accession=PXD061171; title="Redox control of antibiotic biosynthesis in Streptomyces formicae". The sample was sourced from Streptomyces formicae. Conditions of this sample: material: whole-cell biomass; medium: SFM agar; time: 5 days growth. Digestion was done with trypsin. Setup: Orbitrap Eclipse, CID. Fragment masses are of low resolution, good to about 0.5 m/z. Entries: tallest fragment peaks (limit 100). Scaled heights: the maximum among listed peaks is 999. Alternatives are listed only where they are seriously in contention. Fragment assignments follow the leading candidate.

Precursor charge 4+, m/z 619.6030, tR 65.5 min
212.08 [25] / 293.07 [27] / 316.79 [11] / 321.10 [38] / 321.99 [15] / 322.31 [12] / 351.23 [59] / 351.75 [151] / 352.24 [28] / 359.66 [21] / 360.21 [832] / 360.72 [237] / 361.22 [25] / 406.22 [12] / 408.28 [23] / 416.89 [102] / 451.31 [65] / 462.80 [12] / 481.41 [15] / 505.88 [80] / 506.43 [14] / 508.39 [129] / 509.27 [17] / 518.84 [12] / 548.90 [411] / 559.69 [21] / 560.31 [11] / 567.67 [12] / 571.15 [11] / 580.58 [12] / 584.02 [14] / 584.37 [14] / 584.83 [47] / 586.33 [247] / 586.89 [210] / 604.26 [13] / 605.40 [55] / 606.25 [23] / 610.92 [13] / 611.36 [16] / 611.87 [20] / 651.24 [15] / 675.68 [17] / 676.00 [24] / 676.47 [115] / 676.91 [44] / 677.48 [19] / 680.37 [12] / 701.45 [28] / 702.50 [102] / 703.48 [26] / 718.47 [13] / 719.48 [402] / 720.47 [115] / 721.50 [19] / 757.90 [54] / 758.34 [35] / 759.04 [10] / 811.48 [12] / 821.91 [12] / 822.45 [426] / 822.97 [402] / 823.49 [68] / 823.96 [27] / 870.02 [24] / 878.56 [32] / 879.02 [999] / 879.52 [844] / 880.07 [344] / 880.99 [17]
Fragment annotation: 360.21 [y4^2+]; 416.89 [y5^2+ or b2-H2O^2+]; 451.31 [y1]; 508.39 [y2]; 509.27 [y2 isotope]; 605.40 [y3-NH3]; 606.25 [y3-NH3 isotope]; 676.47 [b7^2+]; 701.45 [y4-H2O]; 702.50 [y4-NH3]; 703.48 [y4-NH3 isotope]; 719.48 [y4]; 757.90 [b8^2+]; 822.45 [b9^2+]; 879.02 [b10^2+]
Peptide matches:
  [TMTpro]-K[TMTpro]IGEDAEYELPNGK[TMTpro]: 99%
Modifications: a TMTpro tag on the N-terminus, a TMTpro tag on K1 and a TMTpro tag on K14
Elemental formula: C92[13C]21H182N20[15N]6O34
Calculated mass: 2474.3838 Da
Intensity explained: 46%
Cleavages seen: 6 of 13
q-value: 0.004
Residues whose order the peaks leave open: K1-E7, P11-N12